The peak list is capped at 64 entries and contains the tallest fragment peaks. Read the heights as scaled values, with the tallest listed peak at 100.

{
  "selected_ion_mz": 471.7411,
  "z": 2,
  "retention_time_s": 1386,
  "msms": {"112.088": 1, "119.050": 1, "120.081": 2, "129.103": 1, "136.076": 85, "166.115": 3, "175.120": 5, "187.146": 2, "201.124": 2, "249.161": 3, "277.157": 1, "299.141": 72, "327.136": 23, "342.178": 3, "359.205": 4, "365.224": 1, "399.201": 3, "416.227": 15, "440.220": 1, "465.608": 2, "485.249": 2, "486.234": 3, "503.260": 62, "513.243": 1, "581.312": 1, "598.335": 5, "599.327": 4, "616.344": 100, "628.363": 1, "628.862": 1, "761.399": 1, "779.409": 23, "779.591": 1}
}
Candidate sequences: {"YYLSGPSR": 0.99}
Modified residues: none | Theoretical neutral mass: 941.4607 Da | Matched intensity: 95% | Backbone bonds with an ion: 6 of 7 | Measured neutral mass: 941.468 Da | Specificity: one end was not made by the enzyme | Order taken from the database: P6-S7
Identified fragments: 175.120 y1 | 359.205 y3 | 416.227 y4 | 503.260 y5 | 616.344 y6 | 779.409 y7 | 327.136 b2 | 440.220 b3 | 342.178 y3-NH3 | 399.201 y4-NH3 | 485.249 y5-H2O | 486.234 y5-NH3 | 598.335 y6-H2O | 761.399 y7-H2O | 299.141 a2 | 201.124 int LS | 249.161 int YL-CO | 277.157 int YL | 112.088 Imm-R-NH3 | 136.076 Imm-Y

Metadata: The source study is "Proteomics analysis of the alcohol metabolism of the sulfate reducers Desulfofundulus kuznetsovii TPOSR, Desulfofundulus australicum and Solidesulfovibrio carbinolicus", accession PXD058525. Experimental condition: material: cells; genotype: wild type; treatment: electron donor: ethanol; dose: 20 mM; medium: sulfate basal medium with cobalt and vitamin B12; time: mid-exponential phase. Protein digestion was performed with trypsin. The spectra come from Orbitrap Exploris 480, and fragmentation was by HCD.